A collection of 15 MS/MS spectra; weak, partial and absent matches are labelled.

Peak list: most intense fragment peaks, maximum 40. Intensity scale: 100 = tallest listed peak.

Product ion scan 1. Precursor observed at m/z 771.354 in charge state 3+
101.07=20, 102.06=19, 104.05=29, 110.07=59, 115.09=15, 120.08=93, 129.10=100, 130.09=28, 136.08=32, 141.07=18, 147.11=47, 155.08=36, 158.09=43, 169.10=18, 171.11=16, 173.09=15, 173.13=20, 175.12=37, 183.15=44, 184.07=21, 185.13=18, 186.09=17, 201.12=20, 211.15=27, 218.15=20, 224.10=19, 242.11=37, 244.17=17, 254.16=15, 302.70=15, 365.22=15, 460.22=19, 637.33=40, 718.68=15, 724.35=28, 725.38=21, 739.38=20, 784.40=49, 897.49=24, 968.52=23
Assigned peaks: nothing assigned
Proposed sequence: no confident match

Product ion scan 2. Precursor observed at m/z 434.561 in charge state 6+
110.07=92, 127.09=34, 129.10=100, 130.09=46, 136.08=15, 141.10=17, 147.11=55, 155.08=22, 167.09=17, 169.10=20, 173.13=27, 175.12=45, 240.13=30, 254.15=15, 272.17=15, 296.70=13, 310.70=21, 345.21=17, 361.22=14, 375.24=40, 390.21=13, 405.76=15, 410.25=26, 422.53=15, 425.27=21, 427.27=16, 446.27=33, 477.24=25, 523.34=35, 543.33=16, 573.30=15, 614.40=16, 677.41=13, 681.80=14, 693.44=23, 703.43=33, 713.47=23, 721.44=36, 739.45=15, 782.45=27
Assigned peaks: y1 +R 175.12 | y3 +SI 375.24 | y4 +A 446.27 | y5 +P 543.33 | y5^2 272.17 | y8 +PAA 782.45 | b13-H2O^2 681.80 | int PAA 240.13 | Imm-H 110.07
Proposed sequence: SDHHVTVDHAGHSIPTKPAAPASIR via the M+1 peak (confidence 60%)

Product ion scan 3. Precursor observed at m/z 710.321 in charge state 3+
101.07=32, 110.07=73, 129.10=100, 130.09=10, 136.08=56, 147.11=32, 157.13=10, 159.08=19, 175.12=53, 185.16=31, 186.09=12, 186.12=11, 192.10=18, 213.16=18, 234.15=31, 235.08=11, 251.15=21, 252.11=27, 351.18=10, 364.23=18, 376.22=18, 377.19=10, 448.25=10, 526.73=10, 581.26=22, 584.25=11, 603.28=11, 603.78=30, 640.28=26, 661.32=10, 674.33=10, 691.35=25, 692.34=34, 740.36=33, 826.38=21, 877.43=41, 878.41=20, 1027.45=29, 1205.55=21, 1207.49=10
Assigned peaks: y1 +K 147.11 | y2 +S 234.15 | y4 +AA 376.22 | b10^2 584.25 | y1-H2O 129.10 | y1-NH3 130.09 | a2 159.08 | Imm-H 110.07
Proposed sequence: DAKENVEHEDAAN[+0.9840]AAADAASK via the M+1 peak (confidence 65%); DAKENVEHEDAANAAADAASK via the M+2 peak (confidence 25%)
Deamidation and a 13C precursor both add about 1 Da.
From protein: Phosphatidate cytidylyltransferase, mitochondrial (NCU04429, Q7RZ45)
Protein positions: 68-88

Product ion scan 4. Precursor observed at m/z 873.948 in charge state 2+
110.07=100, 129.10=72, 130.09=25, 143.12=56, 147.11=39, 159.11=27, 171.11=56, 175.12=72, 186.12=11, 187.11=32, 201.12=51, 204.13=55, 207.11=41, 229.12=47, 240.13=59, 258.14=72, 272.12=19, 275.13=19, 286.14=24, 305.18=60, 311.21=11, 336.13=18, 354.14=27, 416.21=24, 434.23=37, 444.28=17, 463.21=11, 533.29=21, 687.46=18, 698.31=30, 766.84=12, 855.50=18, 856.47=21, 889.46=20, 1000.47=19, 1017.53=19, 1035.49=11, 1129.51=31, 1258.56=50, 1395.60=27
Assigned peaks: y1 +K 147.11 | y2 +G 204.13 | y3 +T 305.18 | y4 +E 434.23 | y5 +V 533.29 | y8 +NEI 889.46 | b2 +GL 171.11 | b3 +S 258.14 | y1-H2O 129.10 | y1-NH3 130.09 | y2-H2O 186.12 | y2-NH3 187.11 | y4-H2O 416.21 | b3-H2O 240.13 | a2 143.12 | int LS 201.12 | int VE 229.12 | int VGD 272.12
Proposed sequence: GLSVGDAEKNEIVETGK via the M+1 peak (confidence 98%)
PTMs: none
Elemental formula: C73H124N20O29
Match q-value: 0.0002
From protein: Phosphatidylinositol transporter (NCU07320, Q7SA42)
Protein positions: 375-391

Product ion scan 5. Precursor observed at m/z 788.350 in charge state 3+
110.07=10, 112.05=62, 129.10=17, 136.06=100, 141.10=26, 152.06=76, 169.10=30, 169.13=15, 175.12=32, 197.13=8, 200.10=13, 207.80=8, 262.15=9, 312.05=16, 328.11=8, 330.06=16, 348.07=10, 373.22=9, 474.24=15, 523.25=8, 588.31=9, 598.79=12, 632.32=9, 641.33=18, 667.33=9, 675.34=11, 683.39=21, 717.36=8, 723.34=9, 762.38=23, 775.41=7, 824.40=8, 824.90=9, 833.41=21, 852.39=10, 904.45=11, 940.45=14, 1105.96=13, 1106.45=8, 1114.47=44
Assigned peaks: y1 +R 175.12 | y4 +GNQ 474.24 | y10^2 598.79 | y11^2 +H 667.33 | y14^2 +SQV 824.40 | y16^2 +TM 940.45 | Imm-H 110.07 | y14^2 M+1 824.90
Proposed sequence: QS[+79.9663]SVTMSQVHPQRPEDGNQR via the M+2 peak (confidence 45%); QSS[+79.9663]VTMSQVHPQRPEDGNQR via the M+2 peak (confidence 30%); Q[+0.9840]S[+79.9663]SVTMSQVHPQRPEDGNQR via the M+1 peak (confidence 10%)
From protein: TORC1 growth control complex subunit Kog1 (NCU00621, Q7SI31)
Protein positions: 55-74

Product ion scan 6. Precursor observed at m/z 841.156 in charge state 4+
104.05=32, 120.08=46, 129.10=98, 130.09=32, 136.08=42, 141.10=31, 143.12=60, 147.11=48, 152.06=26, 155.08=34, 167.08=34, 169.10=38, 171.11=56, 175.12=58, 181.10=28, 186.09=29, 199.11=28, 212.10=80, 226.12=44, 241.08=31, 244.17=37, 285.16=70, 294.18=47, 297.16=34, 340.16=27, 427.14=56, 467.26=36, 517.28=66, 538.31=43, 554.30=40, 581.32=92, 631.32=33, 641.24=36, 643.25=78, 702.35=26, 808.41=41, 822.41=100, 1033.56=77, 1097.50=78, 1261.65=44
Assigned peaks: y1 +R 175.12 | y5 581.32 | y10 1033.56 | y10^2 517.28 | y12 +PM 1261.65 | y12^2 631.32 | b6-H3PO4 554.30 | int GPG 212.10 | int PAG 226.12 | int PGAA 297.16 | int NPAG 340.16 | Imm-M 104.05
Proposed sequence: S[+79.9663]GSLNINPNPAGPGAAPTMIASPMPGGQLPATHR via the M+2 peak (confidence 25%); SGS[+79.9663]LNINPNPAGPGAAPTMIASPMPGGQLPATHR via the M+2 peak (confidence 25%)
These differ only in where the modification sits.

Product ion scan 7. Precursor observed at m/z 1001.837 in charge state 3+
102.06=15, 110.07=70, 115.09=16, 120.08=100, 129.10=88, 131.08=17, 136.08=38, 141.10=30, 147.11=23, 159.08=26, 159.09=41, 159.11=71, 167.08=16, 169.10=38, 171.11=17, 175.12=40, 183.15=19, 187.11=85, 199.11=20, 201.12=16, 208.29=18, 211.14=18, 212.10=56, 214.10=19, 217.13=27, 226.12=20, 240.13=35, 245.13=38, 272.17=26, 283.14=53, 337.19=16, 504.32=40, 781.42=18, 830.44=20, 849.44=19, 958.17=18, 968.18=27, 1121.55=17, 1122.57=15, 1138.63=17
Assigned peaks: y1 +K 147.11 | y4 +PFL 504.32 | y6 +YN 781.42 | y9 +PFI 1138.63 | b2 +SV 187.11 | y1-H2O 129.10 | b2-H2O 169.10 | a2 159.11 | int PNA 283.14 | Imm-F 120.08 | Imm-Y 136.08
Proposed sequence: SVLPNAVT[+79.9663]TTRTSQDVNPFIYNPFLK via the M+1 peak (confidence 15%); SVLPNAVTTTRTS[+79.9663]QDVNPFIYNPFLK via the M+1 peak (confidence 15%); SVLPNAVTTTRT[+79.9663]SQDVNPFIYNPFLK via the M+1 peak (confidence 5%); SVLPNAVTT[+79.9663]TRTSQDVNPFIYNPFLK via the M+1 peak (confidence 5%)
These differ only in where the modification sits.

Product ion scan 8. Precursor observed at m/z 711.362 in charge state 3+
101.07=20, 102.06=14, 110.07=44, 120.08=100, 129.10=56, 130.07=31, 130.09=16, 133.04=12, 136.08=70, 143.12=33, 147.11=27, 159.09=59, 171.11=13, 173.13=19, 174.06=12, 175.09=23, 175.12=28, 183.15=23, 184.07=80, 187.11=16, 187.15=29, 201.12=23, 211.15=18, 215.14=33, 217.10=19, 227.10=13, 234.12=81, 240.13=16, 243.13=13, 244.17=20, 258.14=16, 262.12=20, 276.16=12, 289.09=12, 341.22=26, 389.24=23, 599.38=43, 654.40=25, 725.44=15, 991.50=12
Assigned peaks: y1 +K 147.11 | y2 +E 276.16 | y3 +L 389.24 | y5 +PI 599.38 | b2 +NF 262.12 | y1-H2O 129.10 | y1-NH3 130.09 | y2-H2O 258.14 | a2 234.12 | Imm-Q 101.07 | Imm-E 102.06 | Imm-F 120.08 | Imm-W 159.09
Proposed sequence: NFWEEVEKNDIQPILEK via the M+1 peak (confidence 80%); NFWEEVEKN[+0.9840]DIQPILEK (confidence 5%)
Deamidation and a 13C precursor both add about 1 Da.
From protein: tRNA pseudouridine synthase 1 (NCU07528, U9W3P8)
Protein positions: 292-308

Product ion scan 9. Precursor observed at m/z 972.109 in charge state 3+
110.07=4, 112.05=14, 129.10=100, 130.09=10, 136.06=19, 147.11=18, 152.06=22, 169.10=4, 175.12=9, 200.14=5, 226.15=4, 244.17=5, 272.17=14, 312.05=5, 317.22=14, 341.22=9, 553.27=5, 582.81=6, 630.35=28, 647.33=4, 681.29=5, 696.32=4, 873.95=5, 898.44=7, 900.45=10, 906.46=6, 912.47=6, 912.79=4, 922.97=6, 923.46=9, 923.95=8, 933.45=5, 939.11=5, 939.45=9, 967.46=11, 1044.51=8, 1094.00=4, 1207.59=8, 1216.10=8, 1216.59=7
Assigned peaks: y1 +K 147.11 | y3 +GL 317.22 | y6 +PSE 630.35 | b9 898.44 | y1-H2O 129.10 | y1-NH3 130.09 | b10-H3PO4 967.46 | parent-H3PO4^3 939.11 | parent-H3PO4^3 M+1 939.45
Proposed sequence: SAKPEGGRDS[+79.9663]PALTADERPST[+79.9663]PSEGLK via the M+1 peak (confidence 30%); SAKPEGGRDS[+79.9663]PALTADERPS[+79.9663]TPSEGLK via the M+1 peak (confidence 10%); SAKPEGGRDS[+79.9663]PALT[+79.9663]ADERPSTPSEGLK via the M+1 peak (confidence 5%)
These differ only in where the modification sits.

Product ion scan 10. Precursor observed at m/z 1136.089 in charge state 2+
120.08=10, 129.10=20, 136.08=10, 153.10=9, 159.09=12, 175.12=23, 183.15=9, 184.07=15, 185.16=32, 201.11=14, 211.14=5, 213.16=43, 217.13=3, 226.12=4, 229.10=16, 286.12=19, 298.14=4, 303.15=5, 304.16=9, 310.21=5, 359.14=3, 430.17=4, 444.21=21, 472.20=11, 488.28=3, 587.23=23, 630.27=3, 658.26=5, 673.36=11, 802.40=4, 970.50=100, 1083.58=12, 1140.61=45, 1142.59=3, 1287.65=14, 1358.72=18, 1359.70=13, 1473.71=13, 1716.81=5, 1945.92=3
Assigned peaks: y1 +R 175.12 | y2 +E 304.16 | y4 +AI 488.28 | y6 +NA 673.36 | y7 +E 802.40 | y9 +PA 970.50 | y10 +L 1083.58 | y11 +G 1140.61 | y12 +F 1287.65 | y13 +A 1358.72 | y14 +D 1473.71 | y16 +GW 1716.81 | b2 +VL 213.16 | a2 185.16 | int LP-CO 183.15 | int PM-CO 201.11 | int LP 211.14 | int PM 229.10 | int PMG 286.12 | int PAE 298.14 | int GWD 359.14 | int GWDA 430.17 | int PMGW 472.20 | Imm-F 120.08 | Imm-W 159.09
Proposed sequence: VLLPMGWDAFGLPAENAAIER via the M+1 peak (confidence 99%)
PTMs: none
Elemental formula: C104H160N26O29S
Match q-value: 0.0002
From protein: Leucine--tRNA ligase, mitochondrial (leu-5, P15181)
Protein positions: 124-144

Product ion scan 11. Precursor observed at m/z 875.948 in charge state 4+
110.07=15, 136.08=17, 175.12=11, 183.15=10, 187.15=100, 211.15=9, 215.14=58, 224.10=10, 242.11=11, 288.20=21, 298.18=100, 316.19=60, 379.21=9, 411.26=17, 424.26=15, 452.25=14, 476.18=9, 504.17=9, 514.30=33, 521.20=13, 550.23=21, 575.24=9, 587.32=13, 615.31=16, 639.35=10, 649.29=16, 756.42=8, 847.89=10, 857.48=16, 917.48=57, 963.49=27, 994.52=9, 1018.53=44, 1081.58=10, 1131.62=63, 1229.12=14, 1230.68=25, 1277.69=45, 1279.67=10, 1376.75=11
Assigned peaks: y1 +R 175.12 | y2 +L 288.20 | y4 +PE 514.30 | y7 +TLE 857.48 | y11 1277.69 | y11^2 639.35 | y12 +V 1376.75 | y17^2 963.49 | b2 +TI 215.14 | b3 +T 316.19 | b3-H2O 298.18 | b4-H2O 411.26 | a2 187.15 | int IP-CO 183.15 | int IP 211.15 | int PSG-H2O 224.10 | int PSG 242.11 | int PSGPL 452.25 | int PAEHD 550.23 | int PSGPLY 615.31 | int PAEHDV 649.29 | Imm-H 110.07 | Imm-Y 136.08
Proposed sequence: TITIPSGPLYSTGGEVPAEHDVPVSHTLEPELR via the M+2 peak (confidence 90%)
PTMs: none
Elemental formula: C155H244N40O52
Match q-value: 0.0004
From protein: Ribosome assembly factor mrt4 (mrt4, Q7S302)
Protein positions: 134-166

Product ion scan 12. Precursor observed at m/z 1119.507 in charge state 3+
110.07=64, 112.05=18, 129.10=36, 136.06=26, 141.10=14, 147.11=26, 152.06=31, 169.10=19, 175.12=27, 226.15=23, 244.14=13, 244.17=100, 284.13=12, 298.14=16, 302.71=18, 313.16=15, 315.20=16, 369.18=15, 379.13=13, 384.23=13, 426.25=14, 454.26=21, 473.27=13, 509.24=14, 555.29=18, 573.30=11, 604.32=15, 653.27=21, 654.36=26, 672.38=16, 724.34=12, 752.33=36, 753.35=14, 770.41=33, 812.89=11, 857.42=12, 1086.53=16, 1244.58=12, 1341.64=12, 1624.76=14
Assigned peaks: y1 +K 147.11 | y2 +P 244.17 | y5 +AGT 473.27 | y8 +PAE 770.41 | y15 1341.64 | y18 +PAD 1624.76 | y18^2 812.89 | b2 +RS 244.14 | b5 +S[+79.9663]LE 653.27 | b6 +V 752.33 | y1-H2O 129.10 | y2-H2O 226.15 | y4-H2O 384.23 | y27-H2O^2 1244.58 | b3-H3PO4 313.16 | b4-H3PO4 426.25 | b5-H3PO4 555.29 | b6-H3PO4 654.36 | a6 724.34 | int PA-CO 141.10 | int PA 169.10 | int PAD 284.13 | int PAE 298.14 | int APAE 369.18 | Imm-H 110.07
Proposed sequence: RSS[+79.9663]LEVPEEAGSAISHPADGNSNGAAPAEAGTPK via the M+2 peak (confidence 65%); RS[+79.9663]SLEVPEEAGSAISHPADGNSNGAAPAEAGTPK via the M+2 peak (confidence 25%)
These differ only in where the modification sits.
From protein: Rho-GTPase-activating protein 8 (NCU09537, Q7S2C4)
Protein positions: 775-808

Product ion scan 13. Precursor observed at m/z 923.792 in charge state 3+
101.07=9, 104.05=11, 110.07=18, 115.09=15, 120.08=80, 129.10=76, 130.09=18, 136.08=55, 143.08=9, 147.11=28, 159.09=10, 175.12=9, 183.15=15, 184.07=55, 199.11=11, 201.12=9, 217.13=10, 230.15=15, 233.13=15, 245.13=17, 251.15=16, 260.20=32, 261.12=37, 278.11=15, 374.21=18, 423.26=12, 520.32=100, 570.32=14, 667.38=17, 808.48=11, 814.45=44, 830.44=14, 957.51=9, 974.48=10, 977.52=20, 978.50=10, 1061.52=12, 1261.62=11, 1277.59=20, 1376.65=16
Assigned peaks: y1 +K 147.11 | y2 +L 260.20 | y3 +Y 423.26 | y4 +P 520.32 | y7 +C[+57.0215]FF 974.48 | y8 +S 1061.52 | y10 +SE 1277.59 | y11 +V 1376.65 | b2 +AA 143.08 | b6 570.32 | b7 +P 667.38 | b8 +F 814.45 | b9 +Y 977.52 | y1-H2O 129.10 | y1-NH3 130.09 | b12-H2O 1261.62 | a2 115.09 | int PT 199.11 | int PF-CO 217.13 | int TK 230.15 | int PY-CO 233.13 | int PF 245.13 | int PY 261.12 | int YN 278.11 | int PYL 374.21 | Imm-F 120.08 | Imm-Y 136.08
Proposed sequence: AATKPTPFYNSTIVSESC[+57.0215]FFPYLK via the M+1 peak (confidence 98%)
PTMs: carbamidomethylation on C18
Elemental formula: C130H190N28O37S
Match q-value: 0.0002
From protein: U3 small nucleolar RNA-associated protein 22 (NCU09437, Q7S1X8)
Protein positions: 252-275

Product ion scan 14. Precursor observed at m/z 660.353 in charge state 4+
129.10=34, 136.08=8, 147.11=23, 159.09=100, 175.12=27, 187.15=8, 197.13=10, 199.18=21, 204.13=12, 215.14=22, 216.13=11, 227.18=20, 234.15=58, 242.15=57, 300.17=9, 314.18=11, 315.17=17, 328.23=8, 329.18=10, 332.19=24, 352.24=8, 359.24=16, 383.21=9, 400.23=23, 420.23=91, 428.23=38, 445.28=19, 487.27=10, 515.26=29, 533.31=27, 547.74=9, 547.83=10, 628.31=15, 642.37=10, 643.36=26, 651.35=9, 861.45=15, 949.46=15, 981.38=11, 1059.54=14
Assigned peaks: y1 +R 175.12 | y8 861.45 | y10 +PT 1059.54 | b9^2 547.83 | Imm-Y 136.08
Proposed sequence: RKPHVLYTVPSGQNPTGTTQGLER via the M+2 peak (confidence 45%); RKPHVLYTVPSGQN[+0.9840]PTGTTQGLER via the M+1 peak (confidence 10%)
Deamidation and a 13C precursor both add about 1 Da.

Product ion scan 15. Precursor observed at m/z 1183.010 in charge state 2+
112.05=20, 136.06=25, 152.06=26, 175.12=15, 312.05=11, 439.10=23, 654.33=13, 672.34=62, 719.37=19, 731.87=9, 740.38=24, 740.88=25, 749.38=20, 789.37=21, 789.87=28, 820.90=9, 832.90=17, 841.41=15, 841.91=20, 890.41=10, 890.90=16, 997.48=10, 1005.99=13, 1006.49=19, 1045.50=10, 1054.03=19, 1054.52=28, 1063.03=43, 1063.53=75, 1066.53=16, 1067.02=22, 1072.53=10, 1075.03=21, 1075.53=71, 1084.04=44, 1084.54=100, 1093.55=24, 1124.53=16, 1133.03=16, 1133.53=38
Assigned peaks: y1 +R 175.12 | y7 672.34 | y7-H2O 654.33 | y16-H3PO4^2 749.38 | y16-H2O^2 789.37 | y16-NH3^2 789.87 | y18-H2O^2 890.41 | y18-NH3^2 890.90 | parent-H3PO4^2 1133.03 | parent-H3PO4^2 M+1 1133.53
Proposed sequence: S[+79.9663]LIGDSDGGRSASART[+79.9663]PGAGSQR via the M+2 peak (confidence 30%); SLIGDS[+79.9663]DGGRSASART[+79.9663]PGAGSQR via the M+2 peak (confidence 10%); SLIGDSDGGRSAS[+79.9663]ART[+79.9663]PGAGSQR via the M+2 peak (confidence 10%)
These differ only in where the modification sits.

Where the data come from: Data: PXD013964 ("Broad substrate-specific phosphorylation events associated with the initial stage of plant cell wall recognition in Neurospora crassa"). The sample analysed here came from Neurospora crassa. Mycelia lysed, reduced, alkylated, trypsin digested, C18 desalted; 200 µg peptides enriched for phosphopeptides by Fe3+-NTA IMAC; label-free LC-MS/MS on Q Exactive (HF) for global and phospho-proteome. The peptides come from proteins digested with trypsin.